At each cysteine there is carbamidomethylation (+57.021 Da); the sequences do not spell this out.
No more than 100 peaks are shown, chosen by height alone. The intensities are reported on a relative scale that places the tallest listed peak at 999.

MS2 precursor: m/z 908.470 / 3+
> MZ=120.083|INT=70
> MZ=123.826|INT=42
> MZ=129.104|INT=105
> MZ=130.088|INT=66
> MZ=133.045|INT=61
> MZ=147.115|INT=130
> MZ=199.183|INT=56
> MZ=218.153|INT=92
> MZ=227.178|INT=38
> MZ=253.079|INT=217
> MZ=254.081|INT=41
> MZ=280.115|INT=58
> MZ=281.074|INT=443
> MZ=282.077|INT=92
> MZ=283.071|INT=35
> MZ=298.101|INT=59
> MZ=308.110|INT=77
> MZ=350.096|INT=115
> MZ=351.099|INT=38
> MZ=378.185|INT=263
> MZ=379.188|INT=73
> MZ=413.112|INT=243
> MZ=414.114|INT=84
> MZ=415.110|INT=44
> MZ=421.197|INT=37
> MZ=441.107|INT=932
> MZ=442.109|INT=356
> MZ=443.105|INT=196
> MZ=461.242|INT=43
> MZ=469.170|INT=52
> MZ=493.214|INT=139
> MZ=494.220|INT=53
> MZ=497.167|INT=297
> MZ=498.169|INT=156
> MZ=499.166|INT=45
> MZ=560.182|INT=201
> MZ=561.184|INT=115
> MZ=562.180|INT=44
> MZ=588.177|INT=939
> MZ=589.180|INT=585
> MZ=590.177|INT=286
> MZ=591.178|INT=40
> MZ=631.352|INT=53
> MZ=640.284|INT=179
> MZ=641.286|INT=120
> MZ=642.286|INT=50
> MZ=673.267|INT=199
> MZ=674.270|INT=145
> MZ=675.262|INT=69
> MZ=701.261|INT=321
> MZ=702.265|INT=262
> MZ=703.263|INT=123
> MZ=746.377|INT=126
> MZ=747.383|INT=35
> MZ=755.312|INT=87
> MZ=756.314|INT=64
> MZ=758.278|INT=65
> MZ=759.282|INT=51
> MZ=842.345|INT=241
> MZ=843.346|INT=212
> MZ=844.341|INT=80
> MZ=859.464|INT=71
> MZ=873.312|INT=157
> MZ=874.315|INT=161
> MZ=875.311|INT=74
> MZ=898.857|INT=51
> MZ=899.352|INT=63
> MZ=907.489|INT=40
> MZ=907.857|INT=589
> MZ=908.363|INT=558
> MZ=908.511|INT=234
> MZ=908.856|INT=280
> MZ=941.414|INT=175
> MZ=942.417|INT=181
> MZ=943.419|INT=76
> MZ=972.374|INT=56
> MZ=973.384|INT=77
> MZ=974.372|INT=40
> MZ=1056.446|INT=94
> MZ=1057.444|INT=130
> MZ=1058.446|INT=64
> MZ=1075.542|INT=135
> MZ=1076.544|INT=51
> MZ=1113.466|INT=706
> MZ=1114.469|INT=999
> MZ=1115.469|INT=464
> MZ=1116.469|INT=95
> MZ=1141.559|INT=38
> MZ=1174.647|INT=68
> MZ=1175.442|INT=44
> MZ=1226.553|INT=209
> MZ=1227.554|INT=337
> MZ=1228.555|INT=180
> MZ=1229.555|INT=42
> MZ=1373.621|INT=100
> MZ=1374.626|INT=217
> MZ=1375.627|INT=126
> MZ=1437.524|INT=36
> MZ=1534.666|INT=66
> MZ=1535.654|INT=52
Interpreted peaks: 147.12 = y1 +K; 461.24 = y4 +AQD; 631.35 = y6 +GI; 746.38 = y7 +N(+0.98); 859.46 = y8 +I; 1075.54 = y10 +SE; 129.10 = y1-18; 130.09 = y1-17; 120.08 = immonium F; 747.38 = y7 13C; 1076.54 = y10 13C
Possible sequences:
1) SKNFTTTVLQNDSIVSEIN(+0.98)GIAQDK - 90%
Modified residues: deamidation on N19
Molecular formula: C116H191N31O44
Theoretical neutral mass: 2722.3661 Da
Bonds covered: 6 of 24
Organism: Carnobacterium divergens
Order not shown by the fragments: S1-V15, S16-E17, G20-I21, A22-D24

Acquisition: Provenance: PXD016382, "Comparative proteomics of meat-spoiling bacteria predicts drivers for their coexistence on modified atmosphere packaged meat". Peptides were generated by digestion with trypsin. The spectra come from Q Exactive HF-X, and fragmentation was by HCD.